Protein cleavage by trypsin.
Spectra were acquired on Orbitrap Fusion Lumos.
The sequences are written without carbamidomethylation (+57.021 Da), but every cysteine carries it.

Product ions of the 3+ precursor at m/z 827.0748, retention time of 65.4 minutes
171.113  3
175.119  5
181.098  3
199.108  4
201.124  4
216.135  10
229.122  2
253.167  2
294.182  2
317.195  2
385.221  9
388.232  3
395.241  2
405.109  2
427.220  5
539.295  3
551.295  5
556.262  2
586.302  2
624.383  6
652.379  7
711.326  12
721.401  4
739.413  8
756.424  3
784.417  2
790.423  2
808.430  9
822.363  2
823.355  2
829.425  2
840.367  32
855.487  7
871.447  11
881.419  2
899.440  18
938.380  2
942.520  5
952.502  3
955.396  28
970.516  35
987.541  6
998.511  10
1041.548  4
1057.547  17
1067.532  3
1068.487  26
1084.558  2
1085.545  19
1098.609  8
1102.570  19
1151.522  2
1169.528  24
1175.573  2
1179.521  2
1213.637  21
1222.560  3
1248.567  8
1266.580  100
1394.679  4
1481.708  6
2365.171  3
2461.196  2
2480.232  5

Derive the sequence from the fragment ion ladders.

With m/z 827.0748 and charge 3+, the precursor has a neutral mass of 2478.203 Da.

y ions: C-terminus first, starting mass water plus a proton (19.018):
y1 175.119: +156.101 = R
y3 317.195: +142.076 = perhaps A + A
y4 388.232: +71.037 = A
y5 551.295: +163.063 = Y
y6 711.326: +160.031 = C(+57.02)
y7 840.367: +129.041 = E
y8 955.396: +115.029 = D
y9 1068.487: +113.091 = L/I
y10 1169.528: +101.041 = T
y11 1266.580: +97.052 = P
y12 1394.679: +128.099 = K
y13 1481.708: +87.029 = S
Step from the last y ion to MH+: 997.50 = a gap, left open

We read the b series from the N-terminus, starting from a proton (1.007):
b2 229.122: +228.115 = perhaps D + L/I, or E + V (order unknown)
b3 385.221: +156.099 = R
b5 539.295: +154.074 = perhaps G + P (order unknown)
b6 652.379: +113.084 = L/I
b7 739.413: +87.034 = S
b8 899.440: +160.027 = C(+57.02)
b9 998.511: +99.071 = V
b10 1085.545: +87.034 = S
b11 1213.637: +128.092 = K

So far the sequence reads [gap 228.115]R[gap 154.074]LSCVSKPTLDECYA[gap 142.076]R, with masses in place of the unread parts. Leu and Ile weigh the same, so both are written L.

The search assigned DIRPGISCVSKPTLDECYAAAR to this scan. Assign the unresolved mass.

DI weighs 228.111, for the gap of 228.115.
PG weighs 154.074, for the gap of 154.074.
AA weighs 142.074, for the gap of 142.076.
Its calculated mass is 2478.200 Da, and the precursor gives 2478.203.

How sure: 0.99
Peak labels: {"y1": 175.12, "y3": 317.20, "y4": 388.23, "y5": 551.30, "y6": 711.33, "y7": 840.37, "y8": 955.40, "y9": 1068.49, "y10": 1169.53, "y11": 1266.58, "y12": 1394.68, "y13": 1481.71, "b2": 229.12, "b3": 385.22, "b5": 539.30, "b6": 652.38, "b7": 739.41, "b8": 899.44, "b9": 998.51, "b10": 1085.55, "b11": 1213.64, "y7-H2O": 822.36, "y10-H2O": 1151.52, "y11-H2O": 1248.57, "b7-H2O": 721.40, "b10-H2O": 1067.53, "a2": 201.12, "a6": 624.38, "a8": 871.45, "a9": 970.52, "a10": 1057.55, "internal GI": 171.11, "internal PT-H2O": 181.10, "internal PT": 199.11, "internal SK": 216.14, "internal DEC": 405.11, "internal PTLD": 427.22, "internal PTLDE": 556.26}